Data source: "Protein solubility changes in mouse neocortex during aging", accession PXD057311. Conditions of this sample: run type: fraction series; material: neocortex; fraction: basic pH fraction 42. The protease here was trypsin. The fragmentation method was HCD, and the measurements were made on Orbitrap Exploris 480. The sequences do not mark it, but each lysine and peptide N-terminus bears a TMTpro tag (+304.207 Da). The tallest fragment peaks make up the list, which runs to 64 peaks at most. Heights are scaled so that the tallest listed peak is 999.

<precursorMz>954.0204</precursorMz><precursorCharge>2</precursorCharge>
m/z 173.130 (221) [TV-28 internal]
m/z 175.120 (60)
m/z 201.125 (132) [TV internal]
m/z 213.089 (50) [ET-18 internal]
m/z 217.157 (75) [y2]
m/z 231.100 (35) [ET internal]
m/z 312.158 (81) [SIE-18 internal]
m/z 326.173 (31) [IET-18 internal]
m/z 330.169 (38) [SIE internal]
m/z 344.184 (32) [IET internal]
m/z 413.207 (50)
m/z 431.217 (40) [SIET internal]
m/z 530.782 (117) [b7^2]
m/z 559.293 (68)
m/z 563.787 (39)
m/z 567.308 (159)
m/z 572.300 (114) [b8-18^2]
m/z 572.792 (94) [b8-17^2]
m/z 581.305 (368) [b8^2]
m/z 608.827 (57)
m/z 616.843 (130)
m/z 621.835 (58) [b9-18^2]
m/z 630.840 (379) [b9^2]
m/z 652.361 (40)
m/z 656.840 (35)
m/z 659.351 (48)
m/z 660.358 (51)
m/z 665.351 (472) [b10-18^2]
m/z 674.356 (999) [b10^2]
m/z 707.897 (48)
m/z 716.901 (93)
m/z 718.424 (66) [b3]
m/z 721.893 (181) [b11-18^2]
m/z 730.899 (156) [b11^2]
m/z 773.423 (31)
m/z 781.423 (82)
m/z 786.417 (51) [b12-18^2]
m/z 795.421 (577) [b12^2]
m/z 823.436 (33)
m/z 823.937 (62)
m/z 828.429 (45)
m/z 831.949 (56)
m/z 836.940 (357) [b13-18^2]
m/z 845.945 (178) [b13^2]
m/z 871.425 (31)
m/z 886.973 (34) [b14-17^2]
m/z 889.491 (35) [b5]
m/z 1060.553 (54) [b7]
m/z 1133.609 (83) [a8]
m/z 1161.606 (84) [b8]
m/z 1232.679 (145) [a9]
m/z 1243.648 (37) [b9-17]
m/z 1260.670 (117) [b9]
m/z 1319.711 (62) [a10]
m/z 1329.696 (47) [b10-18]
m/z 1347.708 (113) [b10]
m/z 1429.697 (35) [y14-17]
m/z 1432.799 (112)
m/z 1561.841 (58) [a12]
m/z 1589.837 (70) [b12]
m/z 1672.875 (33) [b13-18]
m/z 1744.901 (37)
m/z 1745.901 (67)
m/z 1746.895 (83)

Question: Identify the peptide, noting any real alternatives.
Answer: {"RQEGNGNTVSIETVV": "99%"}

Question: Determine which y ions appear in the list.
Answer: y2.